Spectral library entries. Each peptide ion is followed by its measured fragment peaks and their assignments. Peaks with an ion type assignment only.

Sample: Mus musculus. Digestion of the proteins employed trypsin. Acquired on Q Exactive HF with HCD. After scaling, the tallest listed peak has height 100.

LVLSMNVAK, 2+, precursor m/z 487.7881
- 72.081:34 (V immonium)
- 84.081:9 (K-NH3 immonium)
- 86.097:88 (L/I immonium)
- 87.056:2 (N immonium)
- 104.053:2 (M immonium)
- 129.102:16 (y1-H2O)
- 130.086:9 (y1-NH3)
- 147.113:18 (y1)
- 185.165:100 (a2)
- 200.140:2 (y2-H2O)
- 201.124:3 (y2-NH3)
- 213.160:35 (b2)
- 214.120:1 (int(NV))
- 218.149:6 (y2)
- 246.089:2 (int(MN))
- 317.218:5 (y3)
- 333.122:6 (int(SMN))
- 345.161:3 (int(MNV))
- 414.237:1 (y4-NH3)
- 431.260:5 (y4)
- 432.194:5 (int(SMNV))
- 446.208:4 (int(LSMN))
- 545.274:4 (y5-NH3)
- 562.301:5 (y5)
- 649.334:19 (y6)
- 744.409:1 (y7-H2O)
- 745.396:1 (y7-NH3)
- 762.417:33 (y7)
- 861.481:3 (y8)
P(correct): 0.99

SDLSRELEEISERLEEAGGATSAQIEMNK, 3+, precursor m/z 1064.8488
- 244.129:25 (y2-NH3)
- 261.156:62 (y2)
- 375.172:11 (y3-NH3)
- 392.196:68 (y3)
- 503.230:14 (y4-H2O)
- 504.217:9 (y4-NH3)
- 521.237:63 (y4)
- 634.325:30 (y5)
- 745.361:11 (y6-NH3)
- 762.382:16 (y6)
- 772.885:10 (b13++)
- 833.418:10 (y7)
- 893.940:25 (b15++)
- 902.945:8 (y17++)
- 920.449:16 (y8)
- 930.449:19 (b8)
- 958.462:28 (b16++)
- 993.987:15 (b17++)
- 997.493:51 (y27+++)
- 1021.503:12 (y9)
- 1022.489:20 (b18++)
- 1051.002:15 (b19++)
- 1058.858:24 (precursor-H2O+++)
- 1059.178:33 (precursor-NH3+++)
- 1059.501:75 (b9)
- 1086.524:33 (b20++)
- 1128.058:12 (b21-H2O++)
- 1132.042:15 (y21++)
- 1137.042:20 (b21++)
- 1149.547:8 (y11)
- 1171.552:10 (b22-H2O++)
- 1172.560:18 (b10)
- 1180.557:27 (b22++)
- 1206.581:15 (y12)
- 1207.567:17 (b23-NH3++)
- 1216.091:41 (b23++)
- 1277.610:18 (y13)
- 1280.114:73 (b24++)
- 1317.642:7 (y24++)
- 1336.655:33 (b25++)
- 1387.156:10 (y25-NH3++)
- 1388.659:22 (b12)
- 1401.171:100 (b26++)
- 1406.670:12 (y14)
- 1466.687:25 (b27++)
- 1523.705:16 (b28++)
- 1524.204:42 (b28++ M+1)
P(correct): 0.99

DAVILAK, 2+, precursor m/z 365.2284
- 72.081:100 (V immonium)
- 84.081:17 (K-NH3 immonium)
- 86.097:67 (L/I immonium)
- 88.040:9 (a1)
- 129.102:38 (y1-H2O)
- 130.086:18 (y1-NH3)
- 143.118:7 (int(AV-CO))
- 147.113:58 (y1)
- 157.133:7 (int(LA-CO))
- 159.076:96 (a2)
- 171.112:4 (int(AV))
- 185.129:3 (int(LA))
- 185.165:14 (int(VI-CO))
- 187.071:53 (b2)
- 199.180:9 (int(IL-CO))
- 200.139:12 (y2-H2O)
- 201.122:6 (y2-NH3)
- 213.159:19 (int(VI))
- 218.150:55 (y2)
- 227.174:9 (int(IL))
- 258.143:3 (a3)
- 284.197:2 (int(AVI))
- 286.140:11 (b3)
- 298.211:4 (int(ILA))
- 326.244:11 (int(VIL))
- 331.233:42 (y3)
- 397.281:4 (int(AVIL))
- 444.317:44 (y4)
- 494.297:7 (b5-H2O)
- 543.386:32 (y5)
P(correct): 0.99